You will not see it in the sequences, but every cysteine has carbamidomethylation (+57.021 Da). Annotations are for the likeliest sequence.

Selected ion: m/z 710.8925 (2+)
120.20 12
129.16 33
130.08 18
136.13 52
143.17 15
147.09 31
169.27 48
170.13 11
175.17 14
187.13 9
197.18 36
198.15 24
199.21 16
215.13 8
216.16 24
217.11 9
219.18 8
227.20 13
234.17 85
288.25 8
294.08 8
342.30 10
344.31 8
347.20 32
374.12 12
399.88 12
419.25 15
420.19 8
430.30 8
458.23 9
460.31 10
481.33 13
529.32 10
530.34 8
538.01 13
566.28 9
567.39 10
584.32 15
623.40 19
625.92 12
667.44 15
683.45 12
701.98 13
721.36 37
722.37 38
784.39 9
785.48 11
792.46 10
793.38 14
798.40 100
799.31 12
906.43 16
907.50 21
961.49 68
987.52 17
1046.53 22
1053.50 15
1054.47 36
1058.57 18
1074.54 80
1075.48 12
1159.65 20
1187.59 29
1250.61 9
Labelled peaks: 147.09 -> y1 +K, 234.17 -> y2 +S, 347.20 -> y3 +I, 460.31 -> y4 +L, 623.40 -> y5 +Y, 419.25 -> y7++ +VD, 584.32 -> b5, 683.45 -> b6 +V, 342.30 -> b6++, 798.40 -> b7 +D, 399.88 -> b7++, 961.49 -> b8 +Y, 481.33 -> b8++, 1074.54 -> b9 +L, 538.01 -> b9++, 1187.59 -> b10 +I, 129.16 -> y1-H2O, 216.16 -> y2-H2O, 721.36 -> y6-NH3, 566.28 -> b5-H2O, 1046.53 -> a9, 1159.65 -> a10, 567.39 -> b5-NH3 or y10-H2O++, 701.98 -> precursor-H2O++, 136.13 -> imm Y, 799.31 -> b7 M+1, 1075.48 -> b9 M+1
Sequences that fit:
1) (ac)-RAQSVVDYLISK: 0.50
2) something unlisted: 0.50

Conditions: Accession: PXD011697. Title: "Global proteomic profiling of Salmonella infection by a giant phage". Sample details: organism: Salmonella enterica serovar Typhimurium; material: cells; medium: M9CA medium with glucose. Digestion was done with trypsin. The spectra were recorded on Orbitrap Fusion Lumos. Fragment tolerance: 0.5 m/z.